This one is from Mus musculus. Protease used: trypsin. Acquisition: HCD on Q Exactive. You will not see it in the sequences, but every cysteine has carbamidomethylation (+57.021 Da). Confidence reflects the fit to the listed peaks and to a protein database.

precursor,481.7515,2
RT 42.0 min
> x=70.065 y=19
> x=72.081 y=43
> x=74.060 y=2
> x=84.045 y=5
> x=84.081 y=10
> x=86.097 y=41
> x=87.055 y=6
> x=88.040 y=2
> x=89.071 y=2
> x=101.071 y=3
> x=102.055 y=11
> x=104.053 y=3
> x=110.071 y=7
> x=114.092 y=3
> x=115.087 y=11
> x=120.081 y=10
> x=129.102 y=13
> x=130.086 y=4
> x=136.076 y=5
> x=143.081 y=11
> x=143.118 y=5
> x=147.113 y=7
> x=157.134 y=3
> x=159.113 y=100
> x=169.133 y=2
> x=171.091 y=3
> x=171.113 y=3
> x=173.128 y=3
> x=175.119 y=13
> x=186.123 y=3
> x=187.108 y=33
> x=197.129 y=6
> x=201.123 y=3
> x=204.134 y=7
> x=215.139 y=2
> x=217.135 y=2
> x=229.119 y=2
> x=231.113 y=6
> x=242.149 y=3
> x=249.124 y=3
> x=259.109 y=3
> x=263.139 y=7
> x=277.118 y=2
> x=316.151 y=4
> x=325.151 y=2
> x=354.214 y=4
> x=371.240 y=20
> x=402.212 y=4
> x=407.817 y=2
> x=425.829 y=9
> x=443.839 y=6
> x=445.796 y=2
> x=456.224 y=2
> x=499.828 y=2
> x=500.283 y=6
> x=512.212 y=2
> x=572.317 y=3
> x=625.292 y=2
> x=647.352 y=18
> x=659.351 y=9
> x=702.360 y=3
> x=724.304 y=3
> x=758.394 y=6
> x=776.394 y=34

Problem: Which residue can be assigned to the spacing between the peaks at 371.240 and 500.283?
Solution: Taking the difference yields 129.043, in agreement with glutamate (E), residue mass 129.043.

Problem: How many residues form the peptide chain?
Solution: Residue count: 8.

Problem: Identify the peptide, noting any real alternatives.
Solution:
#1 SVEFEPVR, probability 99%

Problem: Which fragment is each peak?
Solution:
- imm P, 70.065
- imm V, 72.081
- imm E-H2O, 84.045
- imm E, 102.055
- imm F, 120.081
- a2, 159.113
- internal PV-CO, 169.133
- y1, 175.119
- b2, 187.108
- internal PV, 197.129
- internal VE-CO, 201.123
- internal VE, 229.119
- internal EF-CO, 249.124
- internal EF-H2O, 259.109
- internal EF, 277.118
- b3, 316.151
- y3-NH3, 354.214
- y3, 371.240
- y4, 500.283
- y5, 647.352
- y6, 776.394

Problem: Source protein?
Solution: Probable proton-coupled zinc antiporter SLC30A3 (Slc30a3, P97441), residues 299 to 306.

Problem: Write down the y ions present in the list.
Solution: y1, y3, y4, y5 and y6.